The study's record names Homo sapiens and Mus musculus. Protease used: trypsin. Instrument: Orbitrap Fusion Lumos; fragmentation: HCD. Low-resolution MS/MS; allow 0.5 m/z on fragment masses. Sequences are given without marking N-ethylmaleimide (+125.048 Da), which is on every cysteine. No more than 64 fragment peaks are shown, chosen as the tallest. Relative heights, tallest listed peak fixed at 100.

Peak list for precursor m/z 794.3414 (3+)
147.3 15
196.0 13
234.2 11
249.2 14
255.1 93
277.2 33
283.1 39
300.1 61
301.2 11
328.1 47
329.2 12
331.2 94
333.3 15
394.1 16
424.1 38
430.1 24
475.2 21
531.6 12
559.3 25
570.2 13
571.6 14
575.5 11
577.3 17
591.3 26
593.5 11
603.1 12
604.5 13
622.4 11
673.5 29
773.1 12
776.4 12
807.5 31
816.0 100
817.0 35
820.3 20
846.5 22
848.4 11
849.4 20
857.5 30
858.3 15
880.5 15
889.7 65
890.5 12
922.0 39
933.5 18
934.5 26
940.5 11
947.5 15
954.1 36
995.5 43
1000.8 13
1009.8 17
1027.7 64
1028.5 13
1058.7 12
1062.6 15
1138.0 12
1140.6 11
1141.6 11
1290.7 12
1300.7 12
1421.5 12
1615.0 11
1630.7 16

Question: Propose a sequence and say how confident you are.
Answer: CVFEM[+15.9949]PNENDKLNDMEPSK
Reliability: 99%

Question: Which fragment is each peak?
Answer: {"y2": 234.2, "y3": 331.2, "y5": 591.3, "y7": 820.3, "y8": 933.5, "y9++": 531.6, "y11": 1290.7, "y14": 1630.7, "y14++": 816.0, "y15++": 889.7, "y15+++": 593.5, "y16++": 954.1, "y17++": 1027.7, "b2": 328.1, "b3": 475.2, "b6": 848.4, "b9++": 603.1, "y15-H2O++": 880.5, "a2": 300.1}

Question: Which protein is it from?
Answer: Vesicle-associated membrane protein-associated protein A (VAPA, Q9P0L0, Homo sapiens), residues 128 to 146; number of other genes with the same peptide: 1.

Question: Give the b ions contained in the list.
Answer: b2, b3, b6 and b9.